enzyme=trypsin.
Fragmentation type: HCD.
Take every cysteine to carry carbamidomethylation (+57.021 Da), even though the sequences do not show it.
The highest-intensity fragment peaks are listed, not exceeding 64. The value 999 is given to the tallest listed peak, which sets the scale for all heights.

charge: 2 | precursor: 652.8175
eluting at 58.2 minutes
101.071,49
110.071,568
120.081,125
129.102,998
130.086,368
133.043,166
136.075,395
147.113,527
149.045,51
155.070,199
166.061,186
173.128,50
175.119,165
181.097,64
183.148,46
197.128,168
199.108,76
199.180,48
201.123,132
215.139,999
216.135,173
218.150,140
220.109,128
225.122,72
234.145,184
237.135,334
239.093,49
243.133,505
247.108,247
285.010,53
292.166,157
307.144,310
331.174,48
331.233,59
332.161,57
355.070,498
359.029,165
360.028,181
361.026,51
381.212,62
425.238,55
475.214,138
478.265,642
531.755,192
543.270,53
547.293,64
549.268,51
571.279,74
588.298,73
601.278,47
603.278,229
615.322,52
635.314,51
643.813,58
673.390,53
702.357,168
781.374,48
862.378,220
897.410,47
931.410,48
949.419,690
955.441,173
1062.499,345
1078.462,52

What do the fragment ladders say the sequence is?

Neutral mass 1303.620 Da (precursor m/z 652.8175, 2+).

y ions read from the C-terminal end; the starting point is water plus a proton (19.018):
y1 147.113: +128.095 = K
y2 234.145: +87.032 = S
y3 381.212: +147.067 = F
y4 478.265: +97.053 = P
y5 615.322: +137.057 = H
y6 702.357: +87.035 = S
y7 862.378: +160.021 = C(+57.02)
y8 949.419: +87.041 = S
y9 1062.499: +113.080 = L/I
What remains between the final y ion and the whole peptide (MH+)? 242.13 = possibly E + L/I, or K + N

b ladder, starting at 1.007 for a proton, read from the N-terminus:
b2 243.133: +242.126 = possibly E + L/I, or K + N
b? 603.278: +360.145 = unidentified residues

Reading, N- to C-terminus: [gap 242.126]LSCSHPFSK (unresolved stretches are given as masses). Mass does not tell L from I, so L stands for either.

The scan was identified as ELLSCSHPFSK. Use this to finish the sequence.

Gap 242.126 -> EL (242.127)
Its calculated mass is 1303.623 Da, and the precursor gives 1303.620.

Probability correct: 99%
Interpreted peaks: imm. H at 110.07; imm. F at 120.08; y(1)-H2O at 129.10; y(1)-NH3 at 130.09; imm. C(cam) at 133.04; y(1) at 147.11; LS-CO internal at 173.13; LS internal at 201.12; a(2) at 215.14; y(2)-H2O at 216.14; b(2)-H2O at 225.12; y(2) at 234.15; b(2) at 243.13; PFS internal at 332.16; y(3) at 381.21; b(4)-H2O at 425.24; y(8)^2 at 475.21; y(4) at 478.27; y(9)^2 at 531.76; y(10)^2 at 588.30; b(5) at 603.28; y(5) at 615.32; prec-H2O^2 at 643.81; y(6) at 702.36; y(7) at 862.38; y(8)-H2O at 931.41; y(8) at 949.42; y(9) at 1062.50